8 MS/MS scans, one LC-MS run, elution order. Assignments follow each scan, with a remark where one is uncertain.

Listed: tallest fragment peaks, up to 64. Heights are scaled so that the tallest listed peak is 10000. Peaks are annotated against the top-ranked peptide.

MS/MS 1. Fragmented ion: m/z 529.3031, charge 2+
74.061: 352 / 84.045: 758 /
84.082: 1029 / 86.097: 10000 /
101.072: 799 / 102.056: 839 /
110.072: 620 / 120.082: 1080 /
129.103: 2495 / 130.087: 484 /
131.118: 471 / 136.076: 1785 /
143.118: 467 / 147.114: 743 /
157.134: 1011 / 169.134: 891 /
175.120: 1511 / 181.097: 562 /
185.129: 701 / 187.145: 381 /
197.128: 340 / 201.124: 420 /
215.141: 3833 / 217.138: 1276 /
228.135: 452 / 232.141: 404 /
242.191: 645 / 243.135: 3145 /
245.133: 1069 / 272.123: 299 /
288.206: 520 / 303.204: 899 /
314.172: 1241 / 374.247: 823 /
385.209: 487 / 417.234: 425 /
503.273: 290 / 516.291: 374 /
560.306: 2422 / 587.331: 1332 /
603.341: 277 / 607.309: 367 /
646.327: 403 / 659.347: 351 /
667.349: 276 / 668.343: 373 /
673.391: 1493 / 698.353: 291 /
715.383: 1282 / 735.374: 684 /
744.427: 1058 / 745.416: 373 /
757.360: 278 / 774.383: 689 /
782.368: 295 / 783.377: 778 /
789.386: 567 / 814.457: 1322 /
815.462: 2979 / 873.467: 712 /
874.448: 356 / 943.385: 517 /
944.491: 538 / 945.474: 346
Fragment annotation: 84.05 = E-H2O immonium | 84.08 = K-NH3 immonium | 86.10 = L/I immonium | 102.06 = E immonium | 129.10 = y1-H2O | 130.09 = y1-NH3 | 147.11 = y1 | 157.13 = int(AL-CO) | 185.13 = int(AL) | 215.14 = a2 | 228.14 = int(AK[+27.9949]) | 243.14 = b2 | 272.12 = int(EAA) | 303.20 = y2 | 314.17 = b3 | 385.21 = b4 | 560.31 = y5 | 673.39 = y6 | 744.43 = y7 | 815.46 = y8
Top candidate: LEAALGEAK[+27.9949]K
Confidence: 90%
Alternative assignments: none
Monoisotopic mass: 1056.5815 Da
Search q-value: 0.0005
Taxon: Homo sapiens
Order not fixed by the main ion series: L1-E2, G6-A8

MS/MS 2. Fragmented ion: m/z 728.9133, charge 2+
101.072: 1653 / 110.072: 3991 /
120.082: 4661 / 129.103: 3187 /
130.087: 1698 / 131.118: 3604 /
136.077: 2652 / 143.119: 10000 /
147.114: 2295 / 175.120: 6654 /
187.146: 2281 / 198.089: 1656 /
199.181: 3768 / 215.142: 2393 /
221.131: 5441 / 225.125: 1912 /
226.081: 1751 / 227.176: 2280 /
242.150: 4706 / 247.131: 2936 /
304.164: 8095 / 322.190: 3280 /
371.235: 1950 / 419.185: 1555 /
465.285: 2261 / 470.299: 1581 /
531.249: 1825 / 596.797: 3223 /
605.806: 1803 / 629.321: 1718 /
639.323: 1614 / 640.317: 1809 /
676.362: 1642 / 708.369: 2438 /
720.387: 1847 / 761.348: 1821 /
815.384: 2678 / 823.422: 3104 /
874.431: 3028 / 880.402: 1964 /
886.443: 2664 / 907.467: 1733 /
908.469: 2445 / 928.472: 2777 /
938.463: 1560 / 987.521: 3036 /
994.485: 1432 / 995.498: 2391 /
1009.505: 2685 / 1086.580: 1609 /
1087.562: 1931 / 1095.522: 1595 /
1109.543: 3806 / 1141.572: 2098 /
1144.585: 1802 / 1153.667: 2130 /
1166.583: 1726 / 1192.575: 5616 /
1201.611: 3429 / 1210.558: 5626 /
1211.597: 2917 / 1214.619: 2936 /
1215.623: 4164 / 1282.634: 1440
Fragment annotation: none
Top candidate: no peptide assigned

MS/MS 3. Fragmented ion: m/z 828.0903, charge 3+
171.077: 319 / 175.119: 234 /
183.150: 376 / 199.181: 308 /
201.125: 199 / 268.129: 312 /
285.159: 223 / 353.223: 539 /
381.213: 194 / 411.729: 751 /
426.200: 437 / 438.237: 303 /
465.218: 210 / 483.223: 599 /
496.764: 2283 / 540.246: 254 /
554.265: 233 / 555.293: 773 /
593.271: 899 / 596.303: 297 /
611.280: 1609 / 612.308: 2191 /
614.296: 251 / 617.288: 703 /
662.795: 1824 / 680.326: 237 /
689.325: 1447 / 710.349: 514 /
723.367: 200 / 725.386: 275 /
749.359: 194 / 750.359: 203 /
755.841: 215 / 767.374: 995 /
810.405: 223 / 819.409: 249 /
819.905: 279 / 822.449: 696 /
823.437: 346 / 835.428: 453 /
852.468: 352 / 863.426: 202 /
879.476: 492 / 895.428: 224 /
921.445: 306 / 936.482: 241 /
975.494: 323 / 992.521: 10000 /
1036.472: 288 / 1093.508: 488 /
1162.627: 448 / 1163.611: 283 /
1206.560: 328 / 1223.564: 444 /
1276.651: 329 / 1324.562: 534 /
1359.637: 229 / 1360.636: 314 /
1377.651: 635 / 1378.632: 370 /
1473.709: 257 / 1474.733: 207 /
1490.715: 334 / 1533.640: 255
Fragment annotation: none
Top candidate: not identified

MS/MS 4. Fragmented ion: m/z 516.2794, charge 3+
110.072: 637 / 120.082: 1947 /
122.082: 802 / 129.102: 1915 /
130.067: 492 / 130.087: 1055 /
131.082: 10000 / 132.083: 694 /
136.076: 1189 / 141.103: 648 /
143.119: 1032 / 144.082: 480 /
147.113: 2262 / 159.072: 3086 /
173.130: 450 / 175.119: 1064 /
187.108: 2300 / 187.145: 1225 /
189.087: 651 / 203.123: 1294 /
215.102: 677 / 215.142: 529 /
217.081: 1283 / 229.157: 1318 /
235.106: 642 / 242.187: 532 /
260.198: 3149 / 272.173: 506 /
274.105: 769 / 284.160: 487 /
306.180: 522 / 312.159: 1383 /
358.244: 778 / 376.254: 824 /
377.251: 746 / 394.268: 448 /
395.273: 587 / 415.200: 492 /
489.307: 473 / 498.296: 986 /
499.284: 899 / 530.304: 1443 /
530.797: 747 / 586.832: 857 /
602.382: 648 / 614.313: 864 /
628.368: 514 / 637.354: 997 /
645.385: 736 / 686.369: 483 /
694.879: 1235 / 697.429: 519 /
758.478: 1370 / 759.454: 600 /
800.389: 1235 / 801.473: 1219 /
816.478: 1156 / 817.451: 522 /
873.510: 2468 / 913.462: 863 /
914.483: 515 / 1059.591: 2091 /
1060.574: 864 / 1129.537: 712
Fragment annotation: 129.10 = y1-H2O | 130.09 = y1-NH3 | 131.08 = a2 | 147.11 = y1 | 242.19 = y2-H2O | 260.20 = y2 | 274.11 = b3 | 415.20 = int(LWD) | 530.30 = y8²⁺ | 586.83 = y9²⁺ | 628.37 = y5-NH3 | 637.35 = y10²⁺ | 645.39 = y5 | 686.37 = y11-NH3²⁺ | 694.88 = y11²⁺ | 758.48 = y6 | 873.51 = y7 | 1059.59 = y8
Top candidate: SADTLWDIQK[+14.0157]DLK
Confidence: 70%
Alternative assignments: SADTLWDIQKD[+14.0157]LK - 15%
These differ only in where the modification sits.
Taxon: Homo sapiens

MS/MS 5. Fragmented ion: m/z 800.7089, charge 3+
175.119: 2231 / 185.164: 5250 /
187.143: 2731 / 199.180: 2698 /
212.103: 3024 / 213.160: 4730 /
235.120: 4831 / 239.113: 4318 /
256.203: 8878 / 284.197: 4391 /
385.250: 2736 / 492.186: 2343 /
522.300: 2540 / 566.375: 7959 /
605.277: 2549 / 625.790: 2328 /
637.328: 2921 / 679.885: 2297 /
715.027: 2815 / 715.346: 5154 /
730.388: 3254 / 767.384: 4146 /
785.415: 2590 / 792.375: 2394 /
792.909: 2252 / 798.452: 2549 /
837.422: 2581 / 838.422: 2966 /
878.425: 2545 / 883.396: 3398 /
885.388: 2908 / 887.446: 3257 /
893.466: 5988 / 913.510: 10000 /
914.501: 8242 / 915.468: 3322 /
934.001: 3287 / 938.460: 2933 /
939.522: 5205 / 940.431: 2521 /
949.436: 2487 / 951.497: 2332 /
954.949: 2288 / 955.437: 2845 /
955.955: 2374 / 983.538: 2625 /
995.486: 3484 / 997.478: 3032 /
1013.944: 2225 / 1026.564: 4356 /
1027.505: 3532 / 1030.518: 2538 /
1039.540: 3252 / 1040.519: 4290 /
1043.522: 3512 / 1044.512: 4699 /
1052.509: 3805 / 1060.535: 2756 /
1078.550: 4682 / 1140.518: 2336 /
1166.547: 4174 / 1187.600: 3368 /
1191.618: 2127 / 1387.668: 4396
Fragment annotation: 492.19 = b4 | 605.28 = b5 | 883.40 = b14-H2O²⁺ | 893.47 = y7 | 954.95 = y15²⁺ | 1013.94 = b16²⁺ | 1030.52 = y8
Top candidate: [+27.9949]-NDPHLC[+57.0215]DFIETHYLNEQVK
Confidence: 30%
Alternative assignments: other - 70%

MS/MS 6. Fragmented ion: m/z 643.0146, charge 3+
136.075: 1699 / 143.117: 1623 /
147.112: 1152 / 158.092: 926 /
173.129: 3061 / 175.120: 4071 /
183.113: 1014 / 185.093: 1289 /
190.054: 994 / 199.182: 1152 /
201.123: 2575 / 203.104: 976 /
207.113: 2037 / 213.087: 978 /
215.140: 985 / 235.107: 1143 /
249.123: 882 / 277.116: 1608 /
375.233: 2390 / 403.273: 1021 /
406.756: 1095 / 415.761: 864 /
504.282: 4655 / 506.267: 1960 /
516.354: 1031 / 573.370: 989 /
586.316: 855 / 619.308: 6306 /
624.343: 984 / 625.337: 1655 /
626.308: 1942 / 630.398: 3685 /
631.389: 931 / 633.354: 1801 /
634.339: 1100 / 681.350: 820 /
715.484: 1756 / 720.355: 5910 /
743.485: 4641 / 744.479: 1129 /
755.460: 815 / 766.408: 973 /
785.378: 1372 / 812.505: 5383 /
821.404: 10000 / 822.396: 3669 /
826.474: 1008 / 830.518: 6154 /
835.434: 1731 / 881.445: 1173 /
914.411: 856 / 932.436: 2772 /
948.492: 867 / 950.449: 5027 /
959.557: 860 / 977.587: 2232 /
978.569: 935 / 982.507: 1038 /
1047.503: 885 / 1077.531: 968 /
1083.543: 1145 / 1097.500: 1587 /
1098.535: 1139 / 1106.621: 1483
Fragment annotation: none
Top candidate: not identified

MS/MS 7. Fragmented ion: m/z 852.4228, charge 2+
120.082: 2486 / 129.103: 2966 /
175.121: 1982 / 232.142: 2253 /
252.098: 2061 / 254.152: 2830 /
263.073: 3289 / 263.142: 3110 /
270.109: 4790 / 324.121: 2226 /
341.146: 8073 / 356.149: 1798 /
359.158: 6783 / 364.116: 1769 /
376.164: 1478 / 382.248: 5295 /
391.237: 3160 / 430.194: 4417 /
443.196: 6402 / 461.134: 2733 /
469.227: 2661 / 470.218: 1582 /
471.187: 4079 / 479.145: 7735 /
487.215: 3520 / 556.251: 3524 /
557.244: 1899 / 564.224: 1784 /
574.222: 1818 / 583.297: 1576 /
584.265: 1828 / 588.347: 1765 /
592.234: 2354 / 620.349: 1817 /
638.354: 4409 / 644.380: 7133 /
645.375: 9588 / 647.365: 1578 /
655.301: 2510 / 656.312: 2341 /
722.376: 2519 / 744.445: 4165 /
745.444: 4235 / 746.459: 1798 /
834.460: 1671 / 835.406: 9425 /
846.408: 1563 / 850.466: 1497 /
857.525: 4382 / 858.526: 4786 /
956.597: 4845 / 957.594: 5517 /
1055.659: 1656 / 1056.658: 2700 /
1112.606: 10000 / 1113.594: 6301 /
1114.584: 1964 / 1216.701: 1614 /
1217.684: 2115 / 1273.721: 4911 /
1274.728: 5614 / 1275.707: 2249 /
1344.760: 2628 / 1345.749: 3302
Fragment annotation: 120.08 = F immonium | 263.14 = y2 | 364.12 = b3 | 391.24 = y3 | 461.13 = b4-H2O | 479.15 = b4 | 574.22 = b5-H2O | 592.23 = b5 | 644.38 = y6 | 1112.61 = y10
Top candidate: DTM[+15.9949]DLPEELPGVKPF
Confidence: 85%
Alternative assignments: other - 15%
Monoisotopic mass: 1702.8124 Da
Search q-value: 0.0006
Taxon: Homo sapiens
Order not fixed by the main ion series: D1-M3, P6-L9, P10-V12, P14-F15

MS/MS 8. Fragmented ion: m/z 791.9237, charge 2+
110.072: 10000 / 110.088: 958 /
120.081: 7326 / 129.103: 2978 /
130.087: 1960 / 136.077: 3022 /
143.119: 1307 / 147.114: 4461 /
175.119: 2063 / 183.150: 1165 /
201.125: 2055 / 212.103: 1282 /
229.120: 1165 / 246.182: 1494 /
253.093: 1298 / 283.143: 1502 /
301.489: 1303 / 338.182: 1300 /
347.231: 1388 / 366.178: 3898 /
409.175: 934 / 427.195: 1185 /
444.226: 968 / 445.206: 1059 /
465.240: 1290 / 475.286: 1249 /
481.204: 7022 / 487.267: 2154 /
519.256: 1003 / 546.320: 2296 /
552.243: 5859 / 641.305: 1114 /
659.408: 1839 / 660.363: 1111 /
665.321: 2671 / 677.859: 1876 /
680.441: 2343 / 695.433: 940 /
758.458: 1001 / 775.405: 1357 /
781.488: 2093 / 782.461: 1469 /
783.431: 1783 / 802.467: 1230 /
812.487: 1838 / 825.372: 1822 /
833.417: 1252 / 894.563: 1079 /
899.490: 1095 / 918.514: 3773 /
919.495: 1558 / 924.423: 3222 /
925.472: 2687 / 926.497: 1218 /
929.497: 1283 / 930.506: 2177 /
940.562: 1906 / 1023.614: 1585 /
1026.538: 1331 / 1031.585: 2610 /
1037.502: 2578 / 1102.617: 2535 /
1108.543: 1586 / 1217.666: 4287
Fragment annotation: 110.07 = H immonium | 129.10 = y1-H2O | 130.09 = y1-NH3 | 147.11 = y1 | 201.13 = a2 | 229.12 = b2 | 246.18 = y2 | 253.09 = int(HD) | 338.18 = a3 | 347.23 = y3 | 366.18 = b3 | 444.23 = int(ALC[+57.0215]V) | 475.29 = y4 | 481.20 = b4 | 519.26 = b9²⁺ | 546.32 = y5 | 552.24 = b5 | 659.41 = y6 | 665.32 = b6 | 677.86 = y12²⁺ | 825.37 = b7 | 918.51 = y8 | 924.42 = b8 | 1031.59 = y9 | 1037.50 = b9 | 1102.62 = y10 | 1108.54 = b10 | 1217.67 = y11
Top candidate: [+27.9949]-SLHDALC[+57.0215]VLAQTVK
Confidence: 85%
Alternative assignments: other - 15%
Monoisotopic mass: 1581.8185 Da
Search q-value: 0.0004
Taxon: Homo sapiens
Order not fixed by the main ion series: S1-L2

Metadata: Source species: Homo sapiens. The sample: material: kidney biopsy, formalin-fixed paraffin-embedded; clinical group: focal segmental glomerulosclerosis (children). The sample was digested using trypsin. Instrument: Q Exactive HF (fragmentation by HCD).